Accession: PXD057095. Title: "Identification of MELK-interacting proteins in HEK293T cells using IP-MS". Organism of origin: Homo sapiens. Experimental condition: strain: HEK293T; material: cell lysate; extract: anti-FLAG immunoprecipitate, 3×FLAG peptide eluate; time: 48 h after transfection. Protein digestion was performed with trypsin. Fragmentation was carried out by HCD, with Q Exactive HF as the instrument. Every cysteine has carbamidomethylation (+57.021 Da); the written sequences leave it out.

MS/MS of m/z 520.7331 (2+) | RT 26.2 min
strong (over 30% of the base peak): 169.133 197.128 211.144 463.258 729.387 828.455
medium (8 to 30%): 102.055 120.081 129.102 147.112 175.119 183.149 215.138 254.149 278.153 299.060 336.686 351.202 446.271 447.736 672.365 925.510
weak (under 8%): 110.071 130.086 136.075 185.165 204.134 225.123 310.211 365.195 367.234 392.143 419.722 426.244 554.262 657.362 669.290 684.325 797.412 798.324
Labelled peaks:
147.112 y1
278.153 y2
554.262 y4
669.290 y5
798.324 y6
129.102 y1-H2O
130.086 y1-NH3
225.123 b2-H2O
102.055 a1
215.138 a2
120.081 immonium F
Peptide call: ELEDFEMK [highly likely, 90%]
Chemical formula: C45H69N9O17S
Calculated mass: 1039.4532 Da
Precursor error: -1.5 ppm
Protein: ATP-binding cassette sub-family F member 2 (ABCF2, Q9UG63)
Taxon: Homo sapiens
Observed mass: 1039.452 Da